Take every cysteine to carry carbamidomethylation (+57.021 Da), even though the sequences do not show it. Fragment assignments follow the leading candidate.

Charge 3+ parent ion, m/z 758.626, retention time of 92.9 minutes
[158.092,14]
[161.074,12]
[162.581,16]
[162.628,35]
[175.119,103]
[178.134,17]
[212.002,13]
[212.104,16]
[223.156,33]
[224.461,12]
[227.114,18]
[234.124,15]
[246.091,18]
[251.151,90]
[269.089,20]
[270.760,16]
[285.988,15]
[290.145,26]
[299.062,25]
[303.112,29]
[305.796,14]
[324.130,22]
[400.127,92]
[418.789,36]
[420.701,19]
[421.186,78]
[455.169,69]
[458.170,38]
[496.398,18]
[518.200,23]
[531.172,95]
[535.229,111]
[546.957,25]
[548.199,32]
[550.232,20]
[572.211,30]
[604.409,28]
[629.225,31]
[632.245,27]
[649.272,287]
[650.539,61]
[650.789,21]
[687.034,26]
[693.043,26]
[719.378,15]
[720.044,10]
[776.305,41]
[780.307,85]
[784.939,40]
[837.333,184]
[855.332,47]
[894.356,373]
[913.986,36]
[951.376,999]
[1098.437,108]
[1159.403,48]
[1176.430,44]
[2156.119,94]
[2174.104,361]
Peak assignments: {"y_1-NH3+": 158.092, "y_1+": 175.119, "int. GPG": 212.104, "b_3+": 246.091, "y_2+": 290.145, "b_4+": 303.112, "b_5-NH3+": 400.127, "y_3+": 421.186, "int. PGGMD": 458.170, "y_4-NH3+": 518.200, "b_6-NH3+": 531.172, "y_4+": 535.229, "b_6+": 548.199, "int. PGGMDN": 572.211, "y_5-NH3+": 632.245, "y_5+": 649.272, "y_6+": 780.307, "y_7+": 837.333, "y_17-NH3++": 855.332, "y_8+": 894.356, "y_9+": 951.376, "y_10+": 1098.437, "b_13-NH3+": 1159.403, "b_13+": 1176.430}
Putative peptide: GGMGNMGPGGMDNFGGGMNNMDR
Probability correct: 0.99
Modified residues: none
Chemical formula: C87H136N30O32S5
Intensity explained: 68%
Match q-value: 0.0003
From protein: Heterogeneous nuclear ribonucleoprotein M-like isoform X2 (LOC113064879, A0A6P6M6W2)

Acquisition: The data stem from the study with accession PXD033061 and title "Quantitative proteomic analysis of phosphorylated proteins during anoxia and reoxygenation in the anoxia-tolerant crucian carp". The sample was sourced from Carassius carassius. Sample conditions: material: brain; extract: phosphopeptides (TiO2 enrichment). Digest: trypsin. The instrument used was Q Exactive.